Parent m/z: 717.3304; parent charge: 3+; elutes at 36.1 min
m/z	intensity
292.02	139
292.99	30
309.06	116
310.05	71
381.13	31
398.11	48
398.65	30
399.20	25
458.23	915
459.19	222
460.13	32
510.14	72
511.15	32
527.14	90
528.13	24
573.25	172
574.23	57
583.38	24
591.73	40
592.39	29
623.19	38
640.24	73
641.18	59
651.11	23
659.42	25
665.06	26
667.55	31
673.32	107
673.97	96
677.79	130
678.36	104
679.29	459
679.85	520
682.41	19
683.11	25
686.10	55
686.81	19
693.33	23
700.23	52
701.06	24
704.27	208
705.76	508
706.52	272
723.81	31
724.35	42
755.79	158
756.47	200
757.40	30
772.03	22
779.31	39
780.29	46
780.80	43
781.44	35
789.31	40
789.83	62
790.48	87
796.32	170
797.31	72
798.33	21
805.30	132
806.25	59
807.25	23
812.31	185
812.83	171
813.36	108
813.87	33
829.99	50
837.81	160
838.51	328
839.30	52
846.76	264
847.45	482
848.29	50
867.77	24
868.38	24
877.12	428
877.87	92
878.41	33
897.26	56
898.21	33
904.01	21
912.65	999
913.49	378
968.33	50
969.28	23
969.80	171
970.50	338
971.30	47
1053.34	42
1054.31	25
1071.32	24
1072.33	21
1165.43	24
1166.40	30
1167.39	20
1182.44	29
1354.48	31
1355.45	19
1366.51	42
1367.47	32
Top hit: NPDAEIRPWCYTMDPSVR (confidence 99%)
PTMs: none; Intensity explained: 52%; Bonds covered: 13 of 17; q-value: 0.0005; From protein: Apolipoprotein(a) (LPA, P08519); Measured neutral mass: 2148.969 Da
Identified fragments: 309.06: b3-H2O | 381.13: b4-NH3 | 398.11: b4 | 398.65: b7^2 | 458.23: y4 | 459.19: y4 iso1 | 510.14: b5-NH3 | 511.15: b5-NH3 iso1 | 527.14: b5 | 528.13: b5 iso1 | 573.25: y5 | 574.23: y5 iso1 | 591.73: b10^2 | 623.19: b6-NH3 | 640.24: b6 | 673.32: b11^2 | 677.79: y11^2 | 679.29: y17^3 | 704.27: y6 | 723.81: b12^2 | 755.79: y12^2 | 779.31: b7-NH3 | 789.31: b13^2 | 796.32: b7 | 797.31: b7 iso1 | 805.30: y7 | 806.25: y7 iso1 | 812.31: y13^2 | 837.81: b14-H2O^2 | 846.76: b14^2 | 877.12: y14^2 | 912.65: y15^2 | 968.33: y8 | 969.28: y8 iso1 | 969.80: y16^2 | 1071.32: y9 | 1182.44: b10 | 1354.48: y11 | 1355.45: y11 iso1

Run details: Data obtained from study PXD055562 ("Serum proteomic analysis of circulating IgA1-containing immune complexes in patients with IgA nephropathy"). Sample: Homo sapiens. Protein digestion was performed with trypsin. Which instrument? LTQ Orbitrap Velos. MS2 resolution: low (0.5 m/z tolerance).